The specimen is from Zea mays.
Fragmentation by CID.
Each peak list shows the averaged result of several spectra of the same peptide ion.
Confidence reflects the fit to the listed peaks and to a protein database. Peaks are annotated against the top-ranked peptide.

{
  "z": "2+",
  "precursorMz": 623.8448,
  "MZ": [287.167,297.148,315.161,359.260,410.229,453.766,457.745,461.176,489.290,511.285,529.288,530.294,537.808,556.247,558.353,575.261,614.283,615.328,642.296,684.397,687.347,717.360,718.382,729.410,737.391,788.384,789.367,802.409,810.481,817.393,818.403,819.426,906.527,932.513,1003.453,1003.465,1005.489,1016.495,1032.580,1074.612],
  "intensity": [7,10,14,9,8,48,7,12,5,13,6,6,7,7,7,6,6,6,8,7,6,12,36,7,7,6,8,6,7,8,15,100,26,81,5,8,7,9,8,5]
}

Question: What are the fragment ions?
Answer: y3 359.260, y5 558.353, y6 718.382, y7 819.426, y8 932.513, b4 315.161, b6 529.288, y7-NH3 802.409, y8-H2O 2+ 457.745, b4-H2O 297.148, b6-H2O 511.285, a4 287.167, parent-NH3 2+ 615.328, int TC[+57.0215]QA 461.176

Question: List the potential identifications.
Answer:
* AGSVLTC[+57.0215]QAIVK (99%)

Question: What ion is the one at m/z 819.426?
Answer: m/z 819.426 corresponds to y7, i.e. the last 7 residues (TCQAIVK), charge 1+.

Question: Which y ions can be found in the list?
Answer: y3, y5, y6, y7 and y8.